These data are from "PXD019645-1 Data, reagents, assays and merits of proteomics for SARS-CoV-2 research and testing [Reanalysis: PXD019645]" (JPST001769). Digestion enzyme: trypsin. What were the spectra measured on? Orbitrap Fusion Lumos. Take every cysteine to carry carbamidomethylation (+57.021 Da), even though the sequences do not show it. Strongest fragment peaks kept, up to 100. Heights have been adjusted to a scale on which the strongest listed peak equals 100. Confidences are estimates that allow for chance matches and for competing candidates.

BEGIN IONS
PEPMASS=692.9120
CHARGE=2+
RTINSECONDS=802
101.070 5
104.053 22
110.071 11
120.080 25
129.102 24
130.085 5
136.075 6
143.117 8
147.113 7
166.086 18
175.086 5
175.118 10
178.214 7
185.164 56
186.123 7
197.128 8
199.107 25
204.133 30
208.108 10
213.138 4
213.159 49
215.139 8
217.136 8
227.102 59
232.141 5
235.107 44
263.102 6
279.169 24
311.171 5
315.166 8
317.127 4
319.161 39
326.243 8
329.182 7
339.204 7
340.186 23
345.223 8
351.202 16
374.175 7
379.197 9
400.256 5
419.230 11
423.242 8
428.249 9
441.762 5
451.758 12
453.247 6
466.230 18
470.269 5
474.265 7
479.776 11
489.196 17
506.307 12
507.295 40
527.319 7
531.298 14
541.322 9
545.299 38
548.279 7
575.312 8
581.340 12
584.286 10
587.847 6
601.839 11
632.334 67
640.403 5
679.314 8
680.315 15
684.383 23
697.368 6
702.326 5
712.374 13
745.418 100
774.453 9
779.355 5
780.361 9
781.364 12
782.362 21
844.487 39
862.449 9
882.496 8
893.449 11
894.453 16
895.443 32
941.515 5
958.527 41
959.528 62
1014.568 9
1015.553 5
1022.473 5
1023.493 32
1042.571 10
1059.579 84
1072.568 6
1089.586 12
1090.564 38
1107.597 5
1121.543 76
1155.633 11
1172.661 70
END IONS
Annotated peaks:
- 175.118: y1
- 185.164: a2
- 213.159: b2
- 232.141: y2
- 311.171: int. LTN-18
- 315.166: int. TNV
- 326.243: b3
- 329.182: int. LTN
- 345.223: y3
- 428.249: int. LTNV
- 474.265: y4
- 575.312: y5
- 632.334: y6
- 640.403: b6
- 745.418: y7
- 844.487: y8
- 941.515: y9-17
- 958.527: y9
- 1059.579: y10
- 1155.633: y11-17
- 1172.661: y11
Shortlist: {"VILTNVLGTELGR": 0.99}
Monoisotopic mass: 1383.8086 Da
Matched intensity: 33%
Measured neutral mass: 1383.809 Da
Order not fixed by the main ion series: V1-I2